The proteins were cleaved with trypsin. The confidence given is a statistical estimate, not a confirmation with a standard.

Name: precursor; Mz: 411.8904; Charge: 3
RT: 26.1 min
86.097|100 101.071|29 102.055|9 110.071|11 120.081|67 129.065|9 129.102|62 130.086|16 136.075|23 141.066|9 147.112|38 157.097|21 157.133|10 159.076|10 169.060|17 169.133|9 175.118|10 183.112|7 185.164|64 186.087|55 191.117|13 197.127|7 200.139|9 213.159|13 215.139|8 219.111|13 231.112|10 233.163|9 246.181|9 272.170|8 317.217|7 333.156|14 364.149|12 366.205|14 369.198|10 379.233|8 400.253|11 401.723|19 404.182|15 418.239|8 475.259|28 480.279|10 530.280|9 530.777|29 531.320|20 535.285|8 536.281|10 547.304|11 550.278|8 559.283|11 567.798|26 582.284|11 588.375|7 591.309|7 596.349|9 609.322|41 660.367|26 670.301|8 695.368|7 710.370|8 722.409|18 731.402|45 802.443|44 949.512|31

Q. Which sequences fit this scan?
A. VGQFAAEIRDK [99%]

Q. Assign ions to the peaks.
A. imm L/I = 86.097 | imm F = 120.081 | a2 = 129.102 | internal GQ = 186.087 | y6 = 731.402 | y7 = 802.443 | y1 = 147.112 | y8 = 949.512 | imm Q = 101.071 | y9-NH3++ = 530.777 | y8++ = 475.259 | y10++ = 567.798 | y5 = 660.367 | b2 = 157.097 | y4 = 531.320 | y7++ = 401.723 | y1-NH3 = 130.086 | y6++ = 366.205 | internal GQF = 333.156 | internal FA = 219.111 | internal FA-CO = 191.117 | y10-NH3++ = 559.283 | imm E = 102.055 | y9-H2O++ = 530.280 | y3 = 418.239
Probable co-eluting peptide: VIEYAVK, charge 2, m/z 411.24; its peaks: b2 = 213.159 | y2 = 246.181 | y3 = 317.217 | y4 = 480.279 | y5 = 609.322 | y6 = 722.409